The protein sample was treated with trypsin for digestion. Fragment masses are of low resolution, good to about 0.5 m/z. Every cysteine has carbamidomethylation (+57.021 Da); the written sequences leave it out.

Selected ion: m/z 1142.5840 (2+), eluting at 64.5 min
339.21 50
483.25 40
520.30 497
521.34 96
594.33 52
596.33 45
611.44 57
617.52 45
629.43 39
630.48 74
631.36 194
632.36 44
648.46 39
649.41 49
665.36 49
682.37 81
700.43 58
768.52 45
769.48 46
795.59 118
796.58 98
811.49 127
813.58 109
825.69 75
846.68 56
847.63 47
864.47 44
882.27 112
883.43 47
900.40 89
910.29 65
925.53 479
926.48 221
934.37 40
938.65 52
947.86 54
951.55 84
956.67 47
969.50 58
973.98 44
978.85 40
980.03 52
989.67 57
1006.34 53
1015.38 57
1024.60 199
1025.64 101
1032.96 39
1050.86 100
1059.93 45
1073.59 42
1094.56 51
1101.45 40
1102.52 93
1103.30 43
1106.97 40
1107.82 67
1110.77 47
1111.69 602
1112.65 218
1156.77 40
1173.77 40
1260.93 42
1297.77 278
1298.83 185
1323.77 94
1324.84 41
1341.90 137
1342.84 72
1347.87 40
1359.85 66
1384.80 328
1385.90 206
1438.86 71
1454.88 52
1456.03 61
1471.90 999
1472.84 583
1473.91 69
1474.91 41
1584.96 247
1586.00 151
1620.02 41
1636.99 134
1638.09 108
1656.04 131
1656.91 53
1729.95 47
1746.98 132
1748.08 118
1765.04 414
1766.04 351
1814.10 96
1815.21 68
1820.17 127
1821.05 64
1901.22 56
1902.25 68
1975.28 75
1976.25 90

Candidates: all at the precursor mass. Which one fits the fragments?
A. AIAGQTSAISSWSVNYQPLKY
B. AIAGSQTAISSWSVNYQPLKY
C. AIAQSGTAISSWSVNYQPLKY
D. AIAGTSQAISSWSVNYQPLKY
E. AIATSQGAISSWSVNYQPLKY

C
Matching b and y ions: 26 for A, 26 for B, 28 for C, 26 for D and 26 for E.

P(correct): 0.99
Matched peaks:
| m/z | ion |
|---|---|
| 1471.90 | y12 |
| 1111.69 | y9 |
| 1472.84 | y12 M+1 |
| 520.30 | y4 |
| 925.53 | y7 |
| 1765.04 | b17 |
| 1766.04 | b17 M+1 |
| 1384.80 | y11 |
| 1297.77 | y10 |
| 1584.96 | y13 |
| 926.48 | y7 M+1 |
| 1112.65 | y9 M+1 |
| 1385.90 | y11 M+1 |
| 1024.60 | y8 |
| 631.36 | y5-NH3 |
| 1298.83 | y10 M+1 |
| 1586.00 | y13 M+1 |
| 1341.90 | b14-H2O |
| 1636.99 | b16 |
| 1746.98 | b17-H2O |
| 1656.04 | y14 |
| 811.49 | y6 |
| 795.59 | b9-H2O |
| 1748.08 | b17-H2O M+1 |
| 813.58 | b9 |
| 1638.09 | b16 M+1 |
| 1025.64 | y8 M+1 |
| 1050.86 | y19++ |
| 521.34 | y4 M+1 |
| 1814.10 | y16 |
| 1976.25 | b19 M+1 |
| 900.40 | b10 |
| 682.37 | b8-H2O |
| 1975.28 | b19 |
| 630.48 | y5-H2O |
| 1815.21 | y16 M+1 |
| 1902.25 | y17 M+1 |
| 1359.85 | b14 |
| 700.43 | b8 |
| 969.50 | b11-H2O |
| 611.44 | b7-H2O |
| 1901.22 | y17 |
| 1656.91 | y14 M+1 |
| 1454.88 | y12-NH3 |
| 1094.56 | y9-NH3 |
| 649.41 | y10++ |
| 632.36 | y5-NH3 M+1 |
| 1620.02 | b16-NH3 |
| 1173.77 | b12 |
| 1156.77 | b12-NH3 |
| 648.46 | y5 |
| 629.43 | b7 |